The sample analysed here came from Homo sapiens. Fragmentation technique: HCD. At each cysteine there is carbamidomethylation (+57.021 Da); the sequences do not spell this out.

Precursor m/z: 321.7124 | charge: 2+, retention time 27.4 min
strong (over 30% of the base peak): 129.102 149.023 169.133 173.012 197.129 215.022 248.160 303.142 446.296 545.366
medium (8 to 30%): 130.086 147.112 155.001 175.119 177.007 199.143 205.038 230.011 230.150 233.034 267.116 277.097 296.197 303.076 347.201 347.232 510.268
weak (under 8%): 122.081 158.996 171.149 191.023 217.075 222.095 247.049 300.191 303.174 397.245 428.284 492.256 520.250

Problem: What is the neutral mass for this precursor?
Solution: 641.410 Da = 2 × (m/z − 1.00728).

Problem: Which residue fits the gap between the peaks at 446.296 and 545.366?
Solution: It works out to 99.070, which fits valine (V) (residue mass 99.068).

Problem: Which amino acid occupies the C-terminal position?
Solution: Residue: lysine (K).

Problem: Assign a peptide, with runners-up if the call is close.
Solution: PVVVTK - 0.99

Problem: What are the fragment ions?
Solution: 129.102 y1-H2O, 130.086 y1-NH3, 147.112 y1, 169.133 a2, 171.149 internal VV-CO, 197.129 b2, 199.143 internal VV, 230.150 y2-H2O, 248.160 y2, 296.197 b3, 300.191 internal VVT, 347.232 y3, 428.284 y4-H2O, 446.296 y4, 545.366 y5

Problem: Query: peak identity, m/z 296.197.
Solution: That's b3 at m/z 296.197, in other words the first 3 residues (PVV), charge 1+.